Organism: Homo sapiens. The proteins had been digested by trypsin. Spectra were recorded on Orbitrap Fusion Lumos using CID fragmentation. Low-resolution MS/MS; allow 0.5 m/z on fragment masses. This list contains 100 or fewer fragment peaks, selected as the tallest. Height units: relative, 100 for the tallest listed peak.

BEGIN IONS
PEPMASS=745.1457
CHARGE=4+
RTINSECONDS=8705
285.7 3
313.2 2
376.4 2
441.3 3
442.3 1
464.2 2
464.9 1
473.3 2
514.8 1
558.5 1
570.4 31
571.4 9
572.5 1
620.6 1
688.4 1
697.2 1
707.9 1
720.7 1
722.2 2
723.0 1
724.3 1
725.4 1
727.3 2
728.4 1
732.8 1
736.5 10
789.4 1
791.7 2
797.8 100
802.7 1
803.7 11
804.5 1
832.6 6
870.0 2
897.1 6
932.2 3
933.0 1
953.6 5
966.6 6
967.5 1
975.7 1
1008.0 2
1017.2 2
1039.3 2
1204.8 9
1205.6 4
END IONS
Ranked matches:
  [+229.1629]-FSDLFSLAEEYEDSSTK[+229.1629]PPK[+229.1629] (prob. 0.90)
Chemical formula: C127[13C]12H212N25[15N]3O43 | Error: -1.3 ppm | Intensity explained: 26% | Bond coverage: 4 of 19 | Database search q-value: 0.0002 | Species: Homo sapiens | Stretches of unproven order: F1-E9, E10-S14, S15-K17
Ions assigned:
y3++	285.7
y1	376.4
y3	570.4
y3 isotope	571.4
y11++	870.0
b14++	932.2
b15-H2O++	966.6
b17++	1204.8